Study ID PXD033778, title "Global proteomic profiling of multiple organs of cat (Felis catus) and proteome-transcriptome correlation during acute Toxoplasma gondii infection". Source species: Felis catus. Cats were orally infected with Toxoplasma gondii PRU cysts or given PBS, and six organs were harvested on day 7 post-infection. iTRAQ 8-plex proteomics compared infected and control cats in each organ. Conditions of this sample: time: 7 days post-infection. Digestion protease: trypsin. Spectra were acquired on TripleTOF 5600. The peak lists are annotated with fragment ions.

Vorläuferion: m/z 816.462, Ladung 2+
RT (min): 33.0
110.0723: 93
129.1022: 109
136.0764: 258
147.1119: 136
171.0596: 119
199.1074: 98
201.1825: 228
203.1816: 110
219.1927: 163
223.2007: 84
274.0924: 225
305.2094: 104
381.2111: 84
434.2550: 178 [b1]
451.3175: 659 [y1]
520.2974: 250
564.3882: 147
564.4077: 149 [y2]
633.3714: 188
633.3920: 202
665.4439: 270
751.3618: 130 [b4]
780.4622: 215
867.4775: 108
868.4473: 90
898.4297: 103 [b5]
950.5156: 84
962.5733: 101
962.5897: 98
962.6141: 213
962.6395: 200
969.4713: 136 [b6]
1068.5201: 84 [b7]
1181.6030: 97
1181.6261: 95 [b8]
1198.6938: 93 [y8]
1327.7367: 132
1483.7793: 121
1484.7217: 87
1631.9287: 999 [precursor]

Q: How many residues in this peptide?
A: It has 9 residues.

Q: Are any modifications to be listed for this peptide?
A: Yes, the peptide bears an iTRAQ 8-plex tag on the N-terminus and an iTRAQ 8-plex tag on K9.

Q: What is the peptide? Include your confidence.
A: (itraq8)-EGMEFAVIK(itraq8)
Confidence: 99%

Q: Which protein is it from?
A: Pseudouridine synthase I TruA alpha/beta domain-containing protein (PUS1, A0ABI7ZRD6), residues 295 to 303.